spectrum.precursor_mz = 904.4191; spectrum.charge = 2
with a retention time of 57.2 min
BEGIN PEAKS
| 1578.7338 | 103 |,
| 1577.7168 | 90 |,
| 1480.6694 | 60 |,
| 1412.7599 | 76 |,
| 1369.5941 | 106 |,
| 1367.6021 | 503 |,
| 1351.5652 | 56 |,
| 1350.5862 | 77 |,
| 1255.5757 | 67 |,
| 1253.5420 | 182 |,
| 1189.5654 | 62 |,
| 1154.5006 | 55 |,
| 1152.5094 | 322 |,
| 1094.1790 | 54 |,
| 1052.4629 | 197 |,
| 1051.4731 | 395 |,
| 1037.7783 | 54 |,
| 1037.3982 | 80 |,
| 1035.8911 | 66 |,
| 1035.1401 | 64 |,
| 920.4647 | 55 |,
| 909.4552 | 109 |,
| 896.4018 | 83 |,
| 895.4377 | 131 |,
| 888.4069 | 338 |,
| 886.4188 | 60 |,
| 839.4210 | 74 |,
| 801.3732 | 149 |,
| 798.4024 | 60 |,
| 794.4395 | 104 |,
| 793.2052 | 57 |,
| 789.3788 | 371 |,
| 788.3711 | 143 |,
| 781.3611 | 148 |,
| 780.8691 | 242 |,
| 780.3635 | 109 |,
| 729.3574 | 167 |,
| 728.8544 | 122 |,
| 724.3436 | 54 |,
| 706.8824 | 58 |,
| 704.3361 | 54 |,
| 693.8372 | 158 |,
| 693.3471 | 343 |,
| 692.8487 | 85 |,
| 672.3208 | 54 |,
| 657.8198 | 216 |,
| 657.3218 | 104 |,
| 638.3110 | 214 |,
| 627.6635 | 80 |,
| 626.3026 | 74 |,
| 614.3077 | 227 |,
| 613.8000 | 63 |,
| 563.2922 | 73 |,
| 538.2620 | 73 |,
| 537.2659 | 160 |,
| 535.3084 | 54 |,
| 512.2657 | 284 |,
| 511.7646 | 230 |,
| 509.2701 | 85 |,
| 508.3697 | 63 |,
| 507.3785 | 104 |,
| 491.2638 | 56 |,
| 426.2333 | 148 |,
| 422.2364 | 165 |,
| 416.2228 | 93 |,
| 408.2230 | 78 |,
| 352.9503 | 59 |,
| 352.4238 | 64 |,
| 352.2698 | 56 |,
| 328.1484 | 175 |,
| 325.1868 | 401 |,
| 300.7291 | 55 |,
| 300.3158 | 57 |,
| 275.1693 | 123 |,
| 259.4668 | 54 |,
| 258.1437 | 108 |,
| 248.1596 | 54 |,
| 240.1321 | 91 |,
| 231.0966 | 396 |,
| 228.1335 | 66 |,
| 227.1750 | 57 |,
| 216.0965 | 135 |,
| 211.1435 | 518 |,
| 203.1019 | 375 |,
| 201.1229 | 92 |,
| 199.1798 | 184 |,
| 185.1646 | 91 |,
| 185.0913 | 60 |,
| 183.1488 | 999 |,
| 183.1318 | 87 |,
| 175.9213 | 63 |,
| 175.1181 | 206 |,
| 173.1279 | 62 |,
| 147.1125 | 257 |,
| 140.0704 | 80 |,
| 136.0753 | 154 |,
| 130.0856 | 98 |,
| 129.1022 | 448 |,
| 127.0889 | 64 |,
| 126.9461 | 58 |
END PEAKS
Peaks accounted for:
| m/z | ion |
|---|---|
| 147.11 | y1 +K |
| 275.17 | y2 +Q |
| 422.24 | y3 +F |
| 537.27 | y4 +D |
| 638.31 | y5 +T |
| 801.37 | y6 +Y |
| 888.41 | y7 +S |
| 1051.47 | y8 +Y |
| 1152.51 | y9 +T |
| 1253.54 | y10 +T |
| 1367.60 | y11 +N |
| 1480.67 | y12 +I |
| 1577.72 | y13 +P |
| 789.38 | y13(2+) |
| 231.10 | b2 +TE |
| 328.15 | b3 +P |
| 129.10 | y1-H2O |
| 130.09 | y1-NH3 |
| 258.14 | y2-NH3 |
| 1350.59 | y11-NH3 |
| 780.36 | y13-H2O(2+) |
| 780.87 | y13-NH3(2+) |
| 203.10 | a2 |
| 325.19 | internal PIN |
| 426.23 | internal PINT |
| 136.08 | immonium Y |
| 1578.73 | y13 M+1 |
Best match: TEPINTTYSYTDFQK [99%]
Modifications: none; Chemical formula: C81H118N18O29; Precursor mass error: -4.2 ppm; Intensity explained: 43%; Protein match: DDB1- and CUL4-associated factor 16 (DCAF16, Q9NXF7); Protein's organism: Homo sapiens

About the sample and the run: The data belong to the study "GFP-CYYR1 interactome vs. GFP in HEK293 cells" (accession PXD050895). The sample material stems from Homo sapiens. The sample: strain: HEK293; material: cell lysate; extract: GFP-Trap affinity pull-down. Proteolytic enzyme: trypsin. Spectra were acquired by HCD fragmentation; the instrument was Q Exactive HF-X.